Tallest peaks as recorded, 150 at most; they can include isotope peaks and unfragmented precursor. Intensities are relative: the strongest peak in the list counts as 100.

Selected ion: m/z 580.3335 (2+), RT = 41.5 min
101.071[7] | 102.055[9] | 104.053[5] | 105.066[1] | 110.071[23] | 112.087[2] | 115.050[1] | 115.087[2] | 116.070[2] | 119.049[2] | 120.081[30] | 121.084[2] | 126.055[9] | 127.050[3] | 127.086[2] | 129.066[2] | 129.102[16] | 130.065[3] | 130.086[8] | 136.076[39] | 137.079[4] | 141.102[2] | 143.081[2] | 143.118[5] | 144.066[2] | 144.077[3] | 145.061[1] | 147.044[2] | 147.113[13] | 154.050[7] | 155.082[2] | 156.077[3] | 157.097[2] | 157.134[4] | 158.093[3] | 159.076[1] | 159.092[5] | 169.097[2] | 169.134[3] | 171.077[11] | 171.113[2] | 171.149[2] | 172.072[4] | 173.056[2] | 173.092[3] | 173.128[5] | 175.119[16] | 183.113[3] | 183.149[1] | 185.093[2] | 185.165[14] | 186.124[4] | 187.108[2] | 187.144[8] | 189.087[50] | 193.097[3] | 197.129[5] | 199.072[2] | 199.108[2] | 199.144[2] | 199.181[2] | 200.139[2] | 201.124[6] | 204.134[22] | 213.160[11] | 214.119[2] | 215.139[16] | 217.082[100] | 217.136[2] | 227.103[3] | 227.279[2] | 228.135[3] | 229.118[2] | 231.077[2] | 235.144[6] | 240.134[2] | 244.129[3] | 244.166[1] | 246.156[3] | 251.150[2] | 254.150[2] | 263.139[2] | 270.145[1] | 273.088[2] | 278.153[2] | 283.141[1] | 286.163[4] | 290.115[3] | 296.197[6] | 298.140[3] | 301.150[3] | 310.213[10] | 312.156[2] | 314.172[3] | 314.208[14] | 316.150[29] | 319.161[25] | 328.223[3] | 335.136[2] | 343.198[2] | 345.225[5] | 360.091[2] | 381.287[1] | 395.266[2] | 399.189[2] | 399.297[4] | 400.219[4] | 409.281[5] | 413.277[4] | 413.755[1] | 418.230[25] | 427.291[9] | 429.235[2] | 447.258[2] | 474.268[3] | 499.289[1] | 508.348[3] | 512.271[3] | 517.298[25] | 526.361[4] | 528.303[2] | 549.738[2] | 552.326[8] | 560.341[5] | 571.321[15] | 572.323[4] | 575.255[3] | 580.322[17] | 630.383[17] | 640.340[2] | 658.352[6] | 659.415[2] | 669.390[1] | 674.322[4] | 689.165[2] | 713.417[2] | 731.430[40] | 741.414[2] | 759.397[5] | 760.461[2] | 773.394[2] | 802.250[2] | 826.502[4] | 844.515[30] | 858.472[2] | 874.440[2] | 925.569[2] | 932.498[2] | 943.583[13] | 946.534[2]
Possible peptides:
1) SEVLTIVVDGK: 99%
PTMs: none
Molecular formula: C51H90N12O18
Theoretical neutral mass: 1158.6496 Da
Precursor error: +2.4 ppm
Bonds covered: 9 of 10
Observed mass: 1158.652 Da
Labelled peaks:
Imm-E	102.055
y1-H2O	129.102
y1-NH3	130.086
DG-CO internal	145.061
y1	147.113
VV-CO internal	171.149
DG internal	173.056
VL-CO internal	185.165
y2-H2O	186.124
y2-NH3	187.108
LT-CO internal	187.144
a2	189.087
LT-H2O internal	197.129
b2-H2O	199.072
VV internal	199.144
EV-CO internal	201.124
y2	204.134
VL internal	213.160
LT internal	215.139
b2	217.082
EV internal	229.118
VLT-H2O internal	296.197
b3-H2O	298.140
y3-H2O	301.150
LTI-H2O internal	310.213
VVD internal	314.172
VLT internal	314.208
b3	316.150
y3	319.161
LTI internal	328.223
y4-H2O	400.219
TIVV internal	413.277
y8-H2O²⁺	413.755
y4	418.230
VLTI internal	427.291
b4	429.235
y5-H2O	499.289
b5-H2O	512.271
y5	517.298
y10-NH3²⁺	528.303
y6	630.383
y7-H2O	713.417
y7	731.430
y8-H2O	826.502
y8	844.515
y9-H2O	925.569
y9	943.583

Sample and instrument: Protease for the digest: trypsin. For these spectra the fragmentation method was HCD.